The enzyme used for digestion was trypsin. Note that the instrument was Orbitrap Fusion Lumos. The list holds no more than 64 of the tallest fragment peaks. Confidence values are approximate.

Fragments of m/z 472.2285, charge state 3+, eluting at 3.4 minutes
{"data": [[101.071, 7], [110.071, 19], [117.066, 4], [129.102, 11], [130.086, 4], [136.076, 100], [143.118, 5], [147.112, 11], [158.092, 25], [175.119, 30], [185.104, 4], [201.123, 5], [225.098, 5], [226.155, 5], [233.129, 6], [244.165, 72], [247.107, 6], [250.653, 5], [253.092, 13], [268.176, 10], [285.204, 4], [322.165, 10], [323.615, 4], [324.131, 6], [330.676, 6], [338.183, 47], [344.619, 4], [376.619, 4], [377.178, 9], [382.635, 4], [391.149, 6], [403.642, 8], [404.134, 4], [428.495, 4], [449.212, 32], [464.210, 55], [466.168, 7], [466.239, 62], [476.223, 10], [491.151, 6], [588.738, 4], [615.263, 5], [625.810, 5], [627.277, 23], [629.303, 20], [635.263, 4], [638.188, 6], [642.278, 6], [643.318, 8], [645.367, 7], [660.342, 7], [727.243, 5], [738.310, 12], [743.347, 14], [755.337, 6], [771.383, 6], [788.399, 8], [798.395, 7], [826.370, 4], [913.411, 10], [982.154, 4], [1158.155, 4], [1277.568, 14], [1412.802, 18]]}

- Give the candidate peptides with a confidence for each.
  KRPYDQYSSDR [0.99]

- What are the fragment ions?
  {"y1": 175.12, "y3": 377.18, "y4": 464.21, "y5": 627.28, "y6": 755.34, "b2": 285.20, "b5": 660.34, "b5^2": 330.68, "b6": 788.40, "y1-NH3": 158.09, "y6-NH3": 738.31, "b2-NH3": 268.18, "b5-NH3": 643.32, "b5-NH3^2": 322.17, "b6-NH3": 771.38, "immonium Q": 101.07, "immonium Y": 136.08}

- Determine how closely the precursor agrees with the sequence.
  The expected m/z is 472.2285, making the error 0.0 ppm.

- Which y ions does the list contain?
  y1, y3, y4, y5 and y6.

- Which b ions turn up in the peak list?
  b2, b5 and b6.

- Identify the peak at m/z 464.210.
  That peak, m/z 464.210, is y4: the last 4 residues (SSDR), charge 1+.